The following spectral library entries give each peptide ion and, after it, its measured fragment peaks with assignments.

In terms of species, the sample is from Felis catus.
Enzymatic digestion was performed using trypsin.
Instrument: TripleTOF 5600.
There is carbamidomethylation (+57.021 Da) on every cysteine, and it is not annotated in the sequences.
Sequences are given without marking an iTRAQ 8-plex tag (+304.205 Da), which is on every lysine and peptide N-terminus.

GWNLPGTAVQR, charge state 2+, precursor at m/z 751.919
136.074 62
143.106 79
159.095 70 imm W
175.116 90 y1
201.183 216
203.183 90
205.193 112
219.185 68
219.201 62
221.191 67
223.198 116
226.112 67
305.214 73 cleaved tag
362.231 239 b1
426.240 70 int PGTAV
451.308 147
507.293 80
520.310 124 a2
548.319 68 b2
552.362 135
571.322 63 y10(2+)
662.338 108
662.367 215 b3
711.368 79 y7-NH3
711.406 73
728.393 312 y7
728.418 375
736.382 75
747.452 163 a4
775.419 130
775.450 260 b4
807.423 67
841.465 63
841.498 197 y8
842.490 69
938.529 62 y9-NH3
955.488 107
955.519 74
955.544 142 y9
956.573 67
977.469 75
977.525 73
982.553 75
1141.611 124 y10
1181.604 104
1198.565 107
1198.608 848
1198.668 357
1199.645 205
1199.690 135
1248.733 90
1281.620 86
1284.688 84
1285.668 67
1328.733 62 b10
1341.785 63
1354.692 75
1356.693 84
1356.761 124
1358.750 135
1360.739 152
1485.793 101
1502.796 1000
1503.883 191
Probability: 0.99

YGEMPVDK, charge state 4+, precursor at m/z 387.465
102.056 129 imm E
104.055 419 imm M
123.117 252
130.088 153
136.076 519 imm Y
139.087 221
141.095 125
143.117 167
145.050 209
145.062 153
145.098 153
145.108 125
147.115 198
149.118 167
158.088 167
160.088 167
162.093 253
163.098 195
163.114 125
169.134 731
175.120 195
187.069 167
188.153 292
189.075 125
197.130 139
201.184 820
202.108 354
203.185 368
205.191 325
206.104 125
213.119 125
215.116 153
219.194 239
221.093 167
221.197 240
223.200 223
246.136 1000
265.161 181
272.138 125
304.223 195
305.213 812 cleaved tag
306.121 125
312.160 126
323.194 129
324.219 167
346.148 519
346.162 238
362.232 126
440.279 139 a1
446.248 167
451.321 370 y1
452.247 139
468.250 139
468.273 378 b1
468.295 139
507.261 230
525.282 372
525.302 653 b2
566.341 530 y2
626.323 139
626.342 278 a3
626.378 223
654.329 786 b3
654.357 434
Probability: 0.98